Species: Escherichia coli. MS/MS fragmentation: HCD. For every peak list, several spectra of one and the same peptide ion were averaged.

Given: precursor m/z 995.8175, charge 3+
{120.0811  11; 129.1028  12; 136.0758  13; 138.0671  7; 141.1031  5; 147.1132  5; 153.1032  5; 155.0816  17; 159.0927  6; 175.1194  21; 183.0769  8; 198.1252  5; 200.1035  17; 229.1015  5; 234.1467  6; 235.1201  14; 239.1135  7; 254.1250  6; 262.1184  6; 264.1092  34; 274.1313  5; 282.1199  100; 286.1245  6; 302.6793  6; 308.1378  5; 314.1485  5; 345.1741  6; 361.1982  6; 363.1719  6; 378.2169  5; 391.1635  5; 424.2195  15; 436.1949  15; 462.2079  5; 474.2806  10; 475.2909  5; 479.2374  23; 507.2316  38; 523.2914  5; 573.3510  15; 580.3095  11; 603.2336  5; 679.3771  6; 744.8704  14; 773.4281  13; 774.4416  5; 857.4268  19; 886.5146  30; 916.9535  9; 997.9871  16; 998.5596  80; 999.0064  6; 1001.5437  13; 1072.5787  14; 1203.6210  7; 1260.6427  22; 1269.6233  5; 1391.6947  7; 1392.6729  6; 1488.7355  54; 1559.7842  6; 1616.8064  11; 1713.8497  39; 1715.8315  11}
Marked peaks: 175.1194 [y1 +R]; 361.1982 [y2 +W]; 474.2806 [y3 +L]; 573.3510 [y4 +V]; 773.4281 [y6 +AE]; 886.5146 [y7 +I]; 1001.5437 [y8 +D]; 1072.5787 [y9 +A]; 1203.6210 [y10 +M]; 1260.6427 [y11 +G]; 1391.6947 [y12 +M]; 1488.7355 [y13 +P]; 744.8704 [y13^2]; 1559.7842 [y14 +A]; 1616.8064 [y15 +G]; 1713.8497 [y16 +P]; 857.4268 [y16^2]; 378.2169 [y6-18^2]; 286.1245 [PMG internal]; 308.1378 [GH[+15.9949]P internal]; 603.2336 [PMGMAD internal]; 159.0927 [imm. W]; 475.2909 [y3 M+1]; 774.4416 [y6 M+1]
Candidates:
1. SM[+15.9949]DAVQKAKSGH[+15.9949]PGAPMGMADIAEVLWR (confidence 99%)
Share of listed intensity explained: 37%; From protein: Transketolase 1 (tktA, P27302); Protein's organism: Escherichia coli; Residues the ladder does not order: S1-H12, A23-E24